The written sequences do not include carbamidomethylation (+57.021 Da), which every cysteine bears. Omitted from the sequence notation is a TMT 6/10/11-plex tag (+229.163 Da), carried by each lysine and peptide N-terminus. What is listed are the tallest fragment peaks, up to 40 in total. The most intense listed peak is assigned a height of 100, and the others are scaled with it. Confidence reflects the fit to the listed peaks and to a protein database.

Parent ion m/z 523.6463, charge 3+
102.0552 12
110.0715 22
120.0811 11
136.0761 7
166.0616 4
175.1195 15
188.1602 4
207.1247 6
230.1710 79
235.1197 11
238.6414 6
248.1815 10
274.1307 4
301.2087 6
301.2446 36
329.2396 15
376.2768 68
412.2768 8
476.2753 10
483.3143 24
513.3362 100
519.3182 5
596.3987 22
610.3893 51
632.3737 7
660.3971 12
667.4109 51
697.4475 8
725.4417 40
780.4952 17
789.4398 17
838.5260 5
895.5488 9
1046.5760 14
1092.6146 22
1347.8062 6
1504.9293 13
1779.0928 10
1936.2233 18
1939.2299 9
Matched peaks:
* 102.0552 = immonium E
* 110.0715 = immonium H
* 207.1247 = int PH-CO
* 230.1710 = intact tag
* 235.1197 = int PH
* 301.2446 = a1
* 329.2396 = b1
* 376.2768 = y1
* 412.2768 = b2-CH4SO
* 476.2753 = b2
* 483.3143 = b3-CH4SO
* 513.3362 = y2
* 519.3182 = a3
* 596.3987 = b4-CH4SO
* 610.3893 = y3
* 660.3971 = b4
* 667.4109 = y4
* 725.4417 = b5-CH4SO
* 780.4952 = y5
* 789.4398 = b5
* 838.5260 = b6-CH4SO
* 895.5488 = b7-CH4SO
Likeliest peptide: VM(ox)ALELGPHK
Estimated confidence: 0.99
PTMs: oxidation on M2 | Monoisotopic mass: 1567.9162 Da | Precursor mass error: +0.6 ppm | Explained intensity: 78% | Cleavages seen: 8 of 9 | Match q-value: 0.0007 | Source protein: L-xylulose reductase (DCXR, Q7Z4W1) | Position in protein: 162-171 | Order not fixed by the main ion series: A3-L4

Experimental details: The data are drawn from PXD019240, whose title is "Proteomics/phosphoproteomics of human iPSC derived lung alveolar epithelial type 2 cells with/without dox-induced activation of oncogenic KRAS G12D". Biological source: Homo sapiens. The sample: strain: iPSC line with NKX2-1 GFP and SFTPC tdTomato reporters; material: iPSC-derived alveolar epithelial type 2 cells; genotype: doxycycline-inducible KRAS G12D in AAVS1; extract: whole proteome; tmt mix: doxycycline vs vehicle. Proteolysis: trypsin. These spectra were measured on Q Exactive HF-X. Fragment peaks have been charge-reduced to 1+ wherever their charge could be determined.